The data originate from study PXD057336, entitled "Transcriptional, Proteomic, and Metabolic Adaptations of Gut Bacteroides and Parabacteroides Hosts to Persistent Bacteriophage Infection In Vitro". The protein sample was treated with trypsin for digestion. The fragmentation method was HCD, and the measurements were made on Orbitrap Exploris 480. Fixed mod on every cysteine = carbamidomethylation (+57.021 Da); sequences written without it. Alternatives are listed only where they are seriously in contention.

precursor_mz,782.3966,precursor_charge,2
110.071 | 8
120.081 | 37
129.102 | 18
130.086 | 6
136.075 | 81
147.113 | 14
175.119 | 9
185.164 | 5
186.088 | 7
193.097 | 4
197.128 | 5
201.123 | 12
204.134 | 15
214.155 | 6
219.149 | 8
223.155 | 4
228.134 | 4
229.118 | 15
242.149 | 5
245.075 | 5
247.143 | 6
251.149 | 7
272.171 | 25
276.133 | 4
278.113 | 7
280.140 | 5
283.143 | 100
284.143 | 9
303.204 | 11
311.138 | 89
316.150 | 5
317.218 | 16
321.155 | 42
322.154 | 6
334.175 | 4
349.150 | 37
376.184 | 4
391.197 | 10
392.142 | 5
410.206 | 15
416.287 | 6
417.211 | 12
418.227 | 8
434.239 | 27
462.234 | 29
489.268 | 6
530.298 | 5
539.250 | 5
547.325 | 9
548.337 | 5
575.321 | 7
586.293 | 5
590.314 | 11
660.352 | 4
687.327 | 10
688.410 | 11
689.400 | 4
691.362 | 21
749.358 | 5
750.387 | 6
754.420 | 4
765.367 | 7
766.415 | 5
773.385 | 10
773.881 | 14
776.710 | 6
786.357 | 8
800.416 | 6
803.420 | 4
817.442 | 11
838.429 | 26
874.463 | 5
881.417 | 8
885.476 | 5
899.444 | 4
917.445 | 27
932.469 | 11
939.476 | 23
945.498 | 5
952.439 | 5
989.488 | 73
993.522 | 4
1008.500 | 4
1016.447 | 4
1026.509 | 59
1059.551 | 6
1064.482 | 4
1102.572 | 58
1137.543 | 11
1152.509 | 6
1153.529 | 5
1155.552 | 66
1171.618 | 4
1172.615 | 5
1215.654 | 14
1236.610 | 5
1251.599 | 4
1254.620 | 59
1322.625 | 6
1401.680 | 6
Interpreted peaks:
147.11 y(1)
204.13 y(2)
317.22 y(3)
416.29 y(4)
817.44 y(9)
932.47 y(10)
989.49 y(11)
1102.57 y(12)
1215.65 y(13)
186.09 b(3)
349.15 b(4)
462.23 b(5)
575.32 b(6)
129.10 y(1)-H2O
130.09 y(1)-NH3
800.42 y(9)-NH3
321.16 a(4)
434.24 a(5)
547.33 a(6)
228.13 internal-GAV
278.11 internal-GGY
334.18 internal-GYI
391.20 internal-GGYI
136.08 Y immonium
Peptide call: AGGYILGDEGSGAVLGK (confidence 0.90)
Modified residues: none
Molecular formula: C68H110N18O24
Theoretical neutral mass: 1562.7940 Da
Matched intensity: 35%
Bond coverage: 10 of 16
Precursor neutral mass: 1562.779 Da
Order taken from the database: A1-G3, E9-A13